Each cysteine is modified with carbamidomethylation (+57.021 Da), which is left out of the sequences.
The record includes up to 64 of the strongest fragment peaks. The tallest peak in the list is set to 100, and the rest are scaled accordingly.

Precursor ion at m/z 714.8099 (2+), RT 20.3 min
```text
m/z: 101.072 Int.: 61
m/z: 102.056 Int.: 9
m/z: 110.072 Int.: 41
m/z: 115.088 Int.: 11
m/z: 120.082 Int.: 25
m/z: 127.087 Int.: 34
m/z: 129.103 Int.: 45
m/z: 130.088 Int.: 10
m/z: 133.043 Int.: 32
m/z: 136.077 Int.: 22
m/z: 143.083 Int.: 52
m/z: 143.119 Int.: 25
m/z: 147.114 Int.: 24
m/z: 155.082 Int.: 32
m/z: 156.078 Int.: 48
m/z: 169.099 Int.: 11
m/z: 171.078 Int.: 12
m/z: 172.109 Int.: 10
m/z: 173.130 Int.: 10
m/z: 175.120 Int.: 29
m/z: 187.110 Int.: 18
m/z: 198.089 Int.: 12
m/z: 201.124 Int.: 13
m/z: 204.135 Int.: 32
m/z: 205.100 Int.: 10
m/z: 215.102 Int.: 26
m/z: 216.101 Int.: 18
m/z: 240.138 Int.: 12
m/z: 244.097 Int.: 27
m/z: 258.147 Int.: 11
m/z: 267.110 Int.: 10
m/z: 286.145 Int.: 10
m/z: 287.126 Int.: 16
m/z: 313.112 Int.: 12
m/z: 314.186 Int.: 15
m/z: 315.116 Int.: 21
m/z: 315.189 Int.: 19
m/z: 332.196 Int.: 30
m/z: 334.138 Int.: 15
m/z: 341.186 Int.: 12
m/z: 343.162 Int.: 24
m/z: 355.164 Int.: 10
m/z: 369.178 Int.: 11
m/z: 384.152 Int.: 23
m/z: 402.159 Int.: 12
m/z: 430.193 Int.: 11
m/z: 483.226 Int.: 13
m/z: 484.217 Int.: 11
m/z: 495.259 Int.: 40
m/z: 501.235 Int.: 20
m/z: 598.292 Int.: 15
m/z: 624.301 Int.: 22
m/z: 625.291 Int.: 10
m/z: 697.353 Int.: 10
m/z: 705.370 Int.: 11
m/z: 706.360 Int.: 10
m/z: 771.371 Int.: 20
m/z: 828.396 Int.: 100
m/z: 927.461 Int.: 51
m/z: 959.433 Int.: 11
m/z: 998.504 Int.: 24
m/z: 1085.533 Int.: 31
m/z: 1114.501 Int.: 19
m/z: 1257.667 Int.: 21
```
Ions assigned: none
Top hit: no peptide assigned

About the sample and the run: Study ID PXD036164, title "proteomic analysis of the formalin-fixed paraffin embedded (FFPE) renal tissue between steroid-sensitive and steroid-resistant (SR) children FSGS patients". Taxon: Homo sapiens. Experimental condition: material: kidney biopsy, formalin-fixed paraffin-embedded; clinical group: focal segmental glomerulosclerosis (children). Protein cleavage by trypsin. Fragmentation by HCD; spectra measured on Q Exactive HF.